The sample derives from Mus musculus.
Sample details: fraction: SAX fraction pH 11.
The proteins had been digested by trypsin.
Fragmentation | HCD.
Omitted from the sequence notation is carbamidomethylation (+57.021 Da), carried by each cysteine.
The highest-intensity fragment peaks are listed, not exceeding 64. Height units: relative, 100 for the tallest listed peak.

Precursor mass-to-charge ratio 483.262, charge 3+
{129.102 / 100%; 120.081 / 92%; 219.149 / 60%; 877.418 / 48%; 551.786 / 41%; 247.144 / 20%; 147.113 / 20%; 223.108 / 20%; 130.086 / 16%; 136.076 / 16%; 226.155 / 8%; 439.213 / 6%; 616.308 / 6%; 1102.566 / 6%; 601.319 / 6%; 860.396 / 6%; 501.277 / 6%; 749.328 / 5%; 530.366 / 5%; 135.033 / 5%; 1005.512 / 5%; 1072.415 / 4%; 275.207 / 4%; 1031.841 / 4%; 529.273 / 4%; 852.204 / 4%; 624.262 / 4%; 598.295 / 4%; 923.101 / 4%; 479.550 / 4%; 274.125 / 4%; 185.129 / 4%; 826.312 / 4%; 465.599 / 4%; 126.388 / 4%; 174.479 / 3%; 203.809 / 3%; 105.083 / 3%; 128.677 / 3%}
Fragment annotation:
ion	m/z
y1+ +K	147.11
y5+	624.26
y7+ +PR	877.42
y7++	439.21
y8+ +K	1005.51
y9+ +P	1102.57
y9++	551.79
y10++ +V	601.32
b2+ +FV	247.14
y1-H2O+	129.10
y1-NH3+	130.09
y7-NH3+	860.40
a2+	219.15
int(PK)	226.16
immonium F	120.08
Interpretation: FVVPKPRSECTK [confident, 99%]
Modified residues: only the fixed ones
Calculated monoisotopic mass: 1446.7653 Da
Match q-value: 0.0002
From protein: Solute carrier family 25 member 3 (Slc25a3, Q8VEM8)
Species: Mus musculus
Order not shown by the fragments: F1-V2, P6-R7, S8-T11